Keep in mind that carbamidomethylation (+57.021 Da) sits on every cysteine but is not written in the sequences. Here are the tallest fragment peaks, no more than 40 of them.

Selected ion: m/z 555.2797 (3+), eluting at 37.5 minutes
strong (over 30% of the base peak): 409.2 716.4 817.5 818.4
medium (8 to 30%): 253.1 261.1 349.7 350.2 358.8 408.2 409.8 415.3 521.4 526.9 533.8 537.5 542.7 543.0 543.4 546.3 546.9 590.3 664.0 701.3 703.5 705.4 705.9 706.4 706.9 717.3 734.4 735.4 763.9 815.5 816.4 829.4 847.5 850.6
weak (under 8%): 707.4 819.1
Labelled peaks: 817.5 -> y6, 409.2 -> y6++, 706.4 -> y12++, 763.9 -> y13++ +D, 253.1 -> b2 +HD, 350.2 -> b3 +P, 734.4 -> b7, 847.5 -> b8 +I, 716.4 -> b7-H2O, 717.3 -> b7-H2O isotope, 735.4 -> b7 isotope, 818.4 -> y6 isotope
Peptide: HDPPLSSIPCLHYK [strong]
Modifications: only the fixed ones
Calculated mass: 1662.8188 Da
Cleavages seen: 5 of 13
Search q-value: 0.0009
From protein: Microprocessor complex subunit DGCR8 (DGCR8, Q8WYQ5)
Location: 343-356
Taxon: Homo sapiens
Measured neutral mass: 1662.817 Da
Stretches of unproven order: P4-S7, P9-K14

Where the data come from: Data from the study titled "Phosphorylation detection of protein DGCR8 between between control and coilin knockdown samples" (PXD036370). The material is from Homo sapiens. Cleavage enzyme: trypsin. The spectra come from Orbitrap Fusion, and fragmentation was by CID. Low-resolution MS/MS; allow 0.5 m/z on fragment masses.